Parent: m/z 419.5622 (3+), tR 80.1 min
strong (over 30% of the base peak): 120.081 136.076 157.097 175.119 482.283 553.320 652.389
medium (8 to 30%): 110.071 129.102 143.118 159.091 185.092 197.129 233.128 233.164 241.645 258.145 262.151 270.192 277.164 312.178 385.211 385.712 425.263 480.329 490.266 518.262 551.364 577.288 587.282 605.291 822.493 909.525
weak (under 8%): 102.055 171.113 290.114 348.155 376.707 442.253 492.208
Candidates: {"SPYSGLVAGLHR": "high"}
Modified residues: none
Bond coverage: 10 of 11
Species: Mus musculus
Annotation: {"175.119": "y1", "312.178": "y2", "425.263": "y3", "482.283": "y4", "241.645": "y4(2+)", "553.320": "y5", "277.164": "y5(2+)", "652.389": "y6", "822.493": "y8", "909.525": "y9", "185.092": "b2", "348.155": "b3", "492.208": "b5", "605.291": "b6", "587.282": "b6-18", "157.097": "a2", "143.118": "int. GL-28", "171.113": "int. GL", "258.145": "int. SGL", "518.262": "int. PYSGL", "110.071": "imm. H", "136.076": "imm. Y"}

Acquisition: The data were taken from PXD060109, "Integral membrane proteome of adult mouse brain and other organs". Species: Mus musculus. The sample: genotype: wild type; material: heart; extract: integral membrane fraction (carbonate-extracted); time: adult. The digesting enzyme was trypsin.